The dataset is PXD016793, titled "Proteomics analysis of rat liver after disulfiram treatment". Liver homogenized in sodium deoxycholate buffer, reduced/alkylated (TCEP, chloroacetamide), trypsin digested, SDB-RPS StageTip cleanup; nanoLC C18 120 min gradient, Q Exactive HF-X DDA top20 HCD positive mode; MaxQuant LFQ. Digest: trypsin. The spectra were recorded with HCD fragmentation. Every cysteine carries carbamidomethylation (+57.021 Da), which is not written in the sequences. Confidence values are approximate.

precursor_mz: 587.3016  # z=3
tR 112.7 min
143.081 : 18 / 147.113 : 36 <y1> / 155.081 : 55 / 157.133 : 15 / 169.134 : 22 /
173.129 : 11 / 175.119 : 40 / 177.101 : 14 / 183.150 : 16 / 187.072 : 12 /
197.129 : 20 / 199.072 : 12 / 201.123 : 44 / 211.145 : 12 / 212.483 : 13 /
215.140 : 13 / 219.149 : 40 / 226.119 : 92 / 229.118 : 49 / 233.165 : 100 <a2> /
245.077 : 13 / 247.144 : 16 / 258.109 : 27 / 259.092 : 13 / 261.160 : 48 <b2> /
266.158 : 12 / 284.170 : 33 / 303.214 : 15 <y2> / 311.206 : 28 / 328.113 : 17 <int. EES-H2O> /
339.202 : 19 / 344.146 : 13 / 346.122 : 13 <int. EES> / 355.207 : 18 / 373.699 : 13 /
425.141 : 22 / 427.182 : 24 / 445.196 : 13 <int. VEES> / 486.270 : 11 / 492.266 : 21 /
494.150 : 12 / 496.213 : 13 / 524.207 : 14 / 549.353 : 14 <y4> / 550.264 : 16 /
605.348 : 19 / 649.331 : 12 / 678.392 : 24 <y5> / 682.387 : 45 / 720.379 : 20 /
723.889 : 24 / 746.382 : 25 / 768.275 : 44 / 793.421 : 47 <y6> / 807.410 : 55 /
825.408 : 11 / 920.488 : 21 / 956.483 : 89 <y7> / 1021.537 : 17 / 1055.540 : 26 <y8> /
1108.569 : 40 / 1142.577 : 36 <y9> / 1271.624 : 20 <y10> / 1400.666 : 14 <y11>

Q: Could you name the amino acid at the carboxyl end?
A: K (lysine).

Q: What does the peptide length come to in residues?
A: Length: 14 residues.

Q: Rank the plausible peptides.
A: IFVEESVYDEFVRK, confident

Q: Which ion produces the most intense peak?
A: Ion: a2. m/z: 233.165. Corresponds to the first 2 residues (IF), charge 1+, minus CO.

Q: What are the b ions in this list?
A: b2.

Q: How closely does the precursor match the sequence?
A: With a calculated m/z of 587.3016, the error comes to +0.1 ppm.